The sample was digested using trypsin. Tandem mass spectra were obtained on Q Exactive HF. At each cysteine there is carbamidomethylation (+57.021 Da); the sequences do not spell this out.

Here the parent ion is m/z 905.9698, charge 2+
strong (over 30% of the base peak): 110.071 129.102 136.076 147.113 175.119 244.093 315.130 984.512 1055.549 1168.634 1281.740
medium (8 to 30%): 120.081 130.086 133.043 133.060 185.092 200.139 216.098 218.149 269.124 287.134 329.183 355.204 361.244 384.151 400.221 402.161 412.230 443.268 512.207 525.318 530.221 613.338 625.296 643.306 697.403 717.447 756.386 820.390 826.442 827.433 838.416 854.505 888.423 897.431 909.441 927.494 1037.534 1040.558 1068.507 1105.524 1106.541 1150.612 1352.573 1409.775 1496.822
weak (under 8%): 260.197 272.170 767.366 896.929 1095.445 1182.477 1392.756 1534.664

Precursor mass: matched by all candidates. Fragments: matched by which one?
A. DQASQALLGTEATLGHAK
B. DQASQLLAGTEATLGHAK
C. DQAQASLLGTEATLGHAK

B; DQASQLLAGTEATLGHAK. The number of matched b and y ions is 17 for A, 19 for B and 13 for C.

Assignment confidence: 99%
Fragment matches:
* 110.071 = immonium H
* 129.102 = y1-H2O
* 130.086 = y1-NH3
* 147.113 = y1
* 200.139 = y2-H2O
* 216.098 = a2
* 218.149 = y2
* 244.093 = b2
* 287.134 = a3
* 315.130 = b3
* 329.183 = internal SQL
* 384.151 = b4-H2O
* 400.221 = internal ASQL
* 402.161 = b4
* 412.230 = y4
* 512.207 = b5-H2O
* 525.318 = y5
* 530.221 = b5
* 625.296 = b6-H2O
* 643.306 = b6
* 697.403 = y7
* 756.386 = b7
* 826.442 = y8
* 827.433 = b8
* 927.494 = y9
* 984.512 = y10
* 1037.534 = y11-H2O
* 1055.549 = y11
* 1150.612 = y12-H2O
* 1168.634 = y12
* 1392.756 = y14-NH3
* 1409.775 = y14
* 1496.822 = y15